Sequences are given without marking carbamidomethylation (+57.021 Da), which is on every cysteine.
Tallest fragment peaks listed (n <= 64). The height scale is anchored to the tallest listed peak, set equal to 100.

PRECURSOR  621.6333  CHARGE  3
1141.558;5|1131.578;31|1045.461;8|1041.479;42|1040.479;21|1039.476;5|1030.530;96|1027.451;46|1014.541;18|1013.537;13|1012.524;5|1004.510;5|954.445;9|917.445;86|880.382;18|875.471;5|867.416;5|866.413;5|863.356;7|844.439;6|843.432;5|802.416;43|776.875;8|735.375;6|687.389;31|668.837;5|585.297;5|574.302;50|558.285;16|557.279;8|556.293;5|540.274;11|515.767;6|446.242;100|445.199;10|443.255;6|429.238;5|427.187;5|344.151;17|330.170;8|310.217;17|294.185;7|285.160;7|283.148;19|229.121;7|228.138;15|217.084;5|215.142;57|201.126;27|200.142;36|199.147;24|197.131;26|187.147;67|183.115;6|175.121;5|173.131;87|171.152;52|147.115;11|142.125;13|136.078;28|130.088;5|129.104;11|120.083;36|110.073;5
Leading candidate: YFSEFNAETQDDLRK - fairly high
PTMs: none
Precursor mass error: +16.0 ppm
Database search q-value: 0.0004
Observed mass: 1861.878 Da
Residues the ladder does not order: Y1-F2, S3-E4, F5-A7, T9-R14
Peaks accounted for:
imm F: 120.083
y1-H2O: 129.104
y1-NH3: 130.088
imm Y: 136.078
y1: 147.115
y3-NH3++: 200.142
a2: 283.148
y11++: 668.837
y13++: 776.875
y7: 875.471
y8: 1004.510

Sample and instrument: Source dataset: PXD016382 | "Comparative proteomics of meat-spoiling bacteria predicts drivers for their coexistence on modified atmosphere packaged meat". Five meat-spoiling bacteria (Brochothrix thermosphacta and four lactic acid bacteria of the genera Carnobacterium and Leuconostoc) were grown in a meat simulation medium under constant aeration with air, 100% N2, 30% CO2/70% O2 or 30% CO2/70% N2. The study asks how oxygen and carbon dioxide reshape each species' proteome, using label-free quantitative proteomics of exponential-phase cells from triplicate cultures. Sample conditions: material: bacterial cells; medium: meat simulation medium; time: exponential growth phase. Proteins were proteolysed with trypsin. Note that the data were acquired on Q Exactive HF-X with HCD fragmentation.